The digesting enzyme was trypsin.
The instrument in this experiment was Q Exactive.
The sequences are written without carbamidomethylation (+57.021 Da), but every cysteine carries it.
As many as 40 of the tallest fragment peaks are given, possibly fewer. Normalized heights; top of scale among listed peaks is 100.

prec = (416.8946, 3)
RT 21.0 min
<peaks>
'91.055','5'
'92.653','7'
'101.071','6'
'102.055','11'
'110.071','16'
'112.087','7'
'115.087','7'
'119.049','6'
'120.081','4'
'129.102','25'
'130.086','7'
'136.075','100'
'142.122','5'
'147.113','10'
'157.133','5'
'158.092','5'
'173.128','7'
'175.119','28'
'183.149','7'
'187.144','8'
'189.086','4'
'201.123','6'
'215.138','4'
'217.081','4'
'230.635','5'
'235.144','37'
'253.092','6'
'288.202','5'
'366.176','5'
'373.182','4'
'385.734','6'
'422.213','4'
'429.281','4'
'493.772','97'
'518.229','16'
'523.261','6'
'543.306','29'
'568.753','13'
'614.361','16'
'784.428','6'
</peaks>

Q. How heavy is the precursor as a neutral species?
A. 1247.662 Da [(m/z − 1.00728) × 3].

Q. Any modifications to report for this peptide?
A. No.

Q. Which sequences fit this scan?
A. YVSERPQTLR, probability 99%

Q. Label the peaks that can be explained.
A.
101.07 → Q immonium
102.06 → E immonium
112.09 → R-NH3 immonium
136.08 → Y immonium
158.09 → y1-NH3
175.12 → y1
187.14 → internal TL-CO
189.09 → internal SE-CO
215.14 → internal TL
217.08 → internal SE
235.14 → a2
288.20 → y2
373.18 → internal SER
385.73 → y6++
493.77 → y8++
543.31 → y9++
614.36 → y5

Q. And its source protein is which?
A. ARF guanine nucleotide exchange factor 2 (ARFGEF2, A0A671WX18), residues 1361 to 1370.